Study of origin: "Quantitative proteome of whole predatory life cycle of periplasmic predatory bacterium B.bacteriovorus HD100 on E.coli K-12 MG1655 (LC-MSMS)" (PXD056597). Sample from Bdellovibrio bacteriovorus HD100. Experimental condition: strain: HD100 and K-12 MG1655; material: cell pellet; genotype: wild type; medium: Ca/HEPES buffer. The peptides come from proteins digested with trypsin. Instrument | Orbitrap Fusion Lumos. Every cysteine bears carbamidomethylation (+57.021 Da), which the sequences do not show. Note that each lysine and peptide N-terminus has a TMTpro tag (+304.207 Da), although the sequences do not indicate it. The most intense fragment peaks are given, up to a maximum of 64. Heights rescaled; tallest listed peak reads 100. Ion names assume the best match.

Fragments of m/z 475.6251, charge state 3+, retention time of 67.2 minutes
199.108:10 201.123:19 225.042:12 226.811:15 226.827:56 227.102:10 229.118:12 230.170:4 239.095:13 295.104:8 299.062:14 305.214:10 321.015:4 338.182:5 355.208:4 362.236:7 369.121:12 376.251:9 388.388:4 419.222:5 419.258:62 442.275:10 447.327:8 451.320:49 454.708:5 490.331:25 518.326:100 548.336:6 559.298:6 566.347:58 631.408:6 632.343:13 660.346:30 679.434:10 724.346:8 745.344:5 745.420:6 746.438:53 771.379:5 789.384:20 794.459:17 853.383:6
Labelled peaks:
* 451.320 = y1+ +K
* 566.347 = y2+ +D
* 679.434 = y3+ +L
* 794.459 = y4+ +D
* 419.258 = b1+ +N
* 518.326 = b2+ +V
* 631.408 = b3+ +L
* 746.438 = b4+ +D
* 548.336 = y2-H2O+
* 490.331 = a2+
* 201.123 = internal-LD-CO
* 229.118 = internal-LD
* 305.214 = cleaved tag
Call: NVLDLDK - 99%
PTMs: only the fixed ones
Monoisotopic mass: 1423.8532 Da
Precursor error: +0.2 ppm
Intensity explained: 58%
Backbone bonds with an ion: 6 of 6
Protein match: Probable zinc proteinase (pepR, Q6MMS1)